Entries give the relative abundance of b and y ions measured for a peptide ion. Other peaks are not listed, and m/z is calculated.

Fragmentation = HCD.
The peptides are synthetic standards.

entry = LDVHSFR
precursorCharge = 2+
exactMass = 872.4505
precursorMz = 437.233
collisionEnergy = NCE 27
Peak, m/z, intensidade, atribuição
1, 175.119, 9.0, y1
2, 229.118, 32.0, b2
3, 273.643, 88.0, y4^2
4, 322.187, 8.0, y2
5, 323.177, 100.0, y5^2
6, 328.187, 3.0, b3
7, 380.690, 56.0, y6^2
8, 409.219, 77.0, y3
9, 465.246, 7.0, b4
10, 546.278, 82.0, y4
11, 552.278, 2.0, b5
12, 645.347, 35.0, y5
13, 760.374, 33.0, y6

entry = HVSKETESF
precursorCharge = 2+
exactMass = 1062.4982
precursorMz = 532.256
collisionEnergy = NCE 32
Peak, m/z, intensidade, atribuição
1, 166.086, 57.0, y1
2, 237.135, 100.0, b2
3, 253.118, 68.0, y2
4, 291.156, 2.0, b5^2
5, 324.167, 13.0, b3
6, 341.680, 12.0, b6^2
7, 382.161, 3.0, y3
8, 406.201, 22.0, b7^2
9, 449.717, 32.0, b8^2
10, 452.262, 7.0, b4
11, 483.209, 3.0, y4
12, 581.304, 11.0, b5
13, 612.251, 3.0, y5
14, 682.352, 11.0, b6
15, 740.346, 5.0, y6
16, 811.394, 28.0, b7
17, 827.378, 74.0, y7
18, 898.427, 8.0, b8
19, 926.447, 35.0, y8

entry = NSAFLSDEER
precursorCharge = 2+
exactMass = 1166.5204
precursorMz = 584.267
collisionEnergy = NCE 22
Peak, m/z, intensidade, atribuição
1, 175.119, 4.0, y1
2, 202.082, 96.0, b2
3, 273.119, 95.0, b3
4, 304.162, 6.0, y2
5, 374.677, 1.0, y6^2
6, 420.188, 48.0, b4
7, 433.204, 7.0, y3
8, 448.211, 9.0, y7^2
9, 483.730, 8.0, y8^2
10, 527.246, 8.0, y9^2
11, 533.272, 19.0, b5
12, 548.231, 19.0, y4
13, 620.304, 3.0, b6
14, 635.263, 100.0, y5
15, 748.347, 87.0, y6
16, 895.416, 97.0, y7
17, 966.453, 48.0, y8
18, 1053.485, 3.0, y9

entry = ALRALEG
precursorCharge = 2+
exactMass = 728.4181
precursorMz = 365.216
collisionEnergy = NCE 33
Peak, m/z, intensidade, atribuição
1, 185.128, 12.0, b2
2, 205.082, 3.0, y2
3, 341.230, 59.0, b3
4, 412.267, 66.0, b4
5, 525.351, 100.0, b5
6, 545.304, 39.0, y5
7, 654.393, 21.0, b6
8, 658.388, 17.0, y6

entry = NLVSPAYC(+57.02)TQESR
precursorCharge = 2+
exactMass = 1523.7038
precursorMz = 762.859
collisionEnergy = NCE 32
Peak, m/z, intensidade, atribuição
1, 175.119, 4.0, y1
2, 228.134, 86.0, b2
3, 262.151, 12.0, y2
4, 327.203, 59.0, b3
5, 391.194, 6.0, y3
6, 414.235, 9.0, b4
7, 472.201, 2.0, y7^2
8, 519.252, 4.0, y4
9, 556.245, 36.0, y9^2
10, 599.761, 9.0, y10^2
11, 620.300, 10.0, y5
12, 780.331, 21.0, y6
13, 943.394, 24.0, y7
14, 1014.431, 15.0, y8
15, 1111.484, 97.0, y9
16, 1198.516, 100.0, y10
17, 1297.584, 30.0, y11

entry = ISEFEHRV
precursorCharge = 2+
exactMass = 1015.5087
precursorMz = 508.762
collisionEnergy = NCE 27
Peak, m/z, intensidade, atribuição
1, 201.123, 23.0, b2
2, 274.187, 8.0, y2
3, 330.166, 6.0, b3
4, 344.182, 9.0, y5^2
5, 408.704, 26.0, y6^2
6, 411.246, 25.0, y3
7, 450.222, 12.0, b7^2
8, 452.220, 100.0, y7^2
9, 477.234, 3.0, b4
10, 540.289, 24.0, y4
11, 606.277, 2.0, b5
12, 687.357, 47.0, y5
13, 743.336, 2.0, b6
14, 816.400, 48.0, y6
15, 903.432, 72.0, y7

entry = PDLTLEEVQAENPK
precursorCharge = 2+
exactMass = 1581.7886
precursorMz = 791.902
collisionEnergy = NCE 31
Peak, m/z, intensidade, atribuição
1, 147.113, 6.0, y1
2, 213.087, 100.0, b2
3, 244.166, 30.0, y2
4, 326.171, 47.0, b3
5, 358.208, 24.0, y3
6, 427.219, 24.0, b4
7, 487.251, 12.0, y4
8, 540.303, 6.0, b5
9, 558.288, 21.0, y5
10, 669.345, 12.0, b6
11, 686.347, 20.0, y6
12, 785.415, 19.0, y7
13, 798.388, 7.0, b7
14, 897.456, 5.0, b8
15, 914.458, 27.0, y8
16, 1025.515, 5.0, b9
17, 1043.500, 40.0, y9
18, 1096.552, 1.0, b10
19, 1156.584, 30.0, y10
20, 1257.632, 21.0, y11
21, 1370.716, 6.0, y12
22, 1485.743, 6.0, y13

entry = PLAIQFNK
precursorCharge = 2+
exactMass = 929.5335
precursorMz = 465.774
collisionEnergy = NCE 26
Peak, m/z, intensidade, atribuição
1, 147.113, 4.0, y1
2, 211.144, 34.0, b2
3, 261.156, 6.0, y2
4, 282.181, 19.0, b3
5, 395.265, 5.0, b4
6, 408.224, 8.0, y3
7, 417.248, 1.0, y7^2
8, 523.324, 5.0, b5
9, 536.283, 11.0, y4
10, 649.367, 19.0, y5
11, 670.392, 3.0, b6
12, 720.404, 100.0, y6
13, 784.435, 2.0, b7
14, 833.488, 38.0, y7

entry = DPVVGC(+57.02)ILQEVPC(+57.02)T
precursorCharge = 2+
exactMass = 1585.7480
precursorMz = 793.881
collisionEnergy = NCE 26
Peak, m/z, intensidade, atribuição
1, 120.066, 15.0, y1
2, 280.096, 6.0, y2
3, 312.155, 3.0, b3
4, 377.149, 100.0, y3
5, 411.224, 2.0, b4
6, 476.217, 3.0, y4
7, 628.276, 2.0, b6
8, 741.360, 5.0, b7
9, 854.444, 6.0, b8
10, 959.487, 1.0, y8
11, 982.503, 5.0, b9
12, 1111.545, 11.0, b10
13, 1210.614, 16.0, b11

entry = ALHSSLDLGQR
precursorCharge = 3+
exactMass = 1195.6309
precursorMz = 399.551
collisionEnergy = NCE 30
Peak, m/z, intensidade, atribuição
1, 175.119, 54.0, y1
2, 185.128, 3.0, b2
3, 237.145, 4.0, y4^2
4, 303.178, 20.0, y2
5, 322.187, 18.0, b3
6, 360.199, 100.0, y3
7, 409.219, 11.0, b4
8, 473.283, 37.0, y4
9, 496.251, 8.0, b5
10, 588.310, 24.0, y5
11, 609.336, 6.0, b6
12, 724.362, 25.0, b7

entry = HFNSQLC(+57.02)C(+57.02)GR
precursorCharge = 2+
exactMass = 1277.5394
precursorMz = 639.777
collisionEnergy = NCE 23
Peak, m/z, intensidade, atribuição
1, 285.135, 83.3, b2
2, 552.202, 8.3, y4
3, 571.247, 16.7, y9^2
4, 665.286, 8.3, y5
5, 880.376, 25.0, y7
6, 994.419, 100.0, y8
7, 1141.488, 41.7, y9